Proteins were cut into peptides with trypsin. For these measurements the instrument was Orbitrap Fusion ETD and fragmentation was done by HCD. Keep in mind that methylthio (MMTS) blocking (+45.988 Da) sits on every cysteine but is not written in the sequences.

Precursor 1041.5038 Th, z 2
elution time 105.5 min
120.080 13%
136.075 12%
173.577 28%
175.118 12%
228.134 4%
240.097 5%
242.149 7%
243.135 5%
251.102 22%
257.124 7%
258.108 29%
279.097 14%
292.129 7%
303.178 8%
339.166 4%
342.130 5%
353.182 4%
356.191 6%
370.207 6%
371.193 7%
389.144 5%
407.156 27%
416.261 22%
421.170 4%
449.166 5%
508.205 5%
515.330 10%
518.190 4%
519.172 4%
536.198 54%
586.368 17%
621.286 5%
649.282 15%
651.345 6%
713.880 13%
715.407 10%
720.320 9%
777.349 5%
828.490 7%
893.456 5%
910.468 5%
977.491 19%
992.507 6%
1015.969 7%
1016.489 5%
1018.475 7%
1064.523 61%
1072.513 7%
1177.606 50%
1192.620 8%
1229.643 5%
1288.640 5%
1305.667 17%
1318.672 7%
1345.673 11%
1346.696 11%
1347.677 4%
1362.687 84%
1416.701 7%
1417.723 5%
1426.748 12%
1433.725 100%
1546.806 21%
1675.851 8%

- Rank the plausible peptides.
  DYQEIAGQLSCLEAVLQR - 99%

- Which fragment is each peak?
  136.075 Y immonium, 175.118 y1, 240.097 int. QE-H2O, 242.149 int. QL, 243.135 int. EI, 251.102 a2, 257.124 int. AGQ, 258.108 int. QE, 279.097 b2, 292.129 int. YQ, 303.178 y2, 353.182 int. QEI-H2O, 370.207 int. IAGQ, 371.193 int. QEI, 389.144 b3-H2O, 407.156 b3, 416.261 y3, 421.170 int. YQE, 508.205 a4, 515.330 y4, 518.190 b4-H2O, 519.172 b4-NH3, 536.198 b4, 586.368 y5, 621.286 a5, 649.282 b5, 715.407 y6, 720.320 b6, 777.349 b7, 828.490 y7, 893.456 y16-H2O^2, 977.491 y8, 1018.475 b9, 1064.523 y9, 1177.606 y10, 1288.640 y11-NH3, 1305.667 y11, 1362.687 y12, 1416.701 y13-NH3, 1433.725 y13, 1546.806 y14, 1675.851 y15

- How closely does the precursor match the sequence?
  theoretical_mz=1041.5034; error=+0.4 ppm.

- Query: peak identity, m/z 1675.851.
  m/z 1675.851: y15, the last 15 residues (EIAGQLSCLEAVLQR), charge 1+.

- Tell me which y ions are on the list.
  y1, y2, y3, y4, y5, y6, y7, y8, y9, y10, y11, y12, y13, y14 and y15.

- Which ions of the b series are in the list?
  b2, b3, b4, b5, b6, b7 and b9.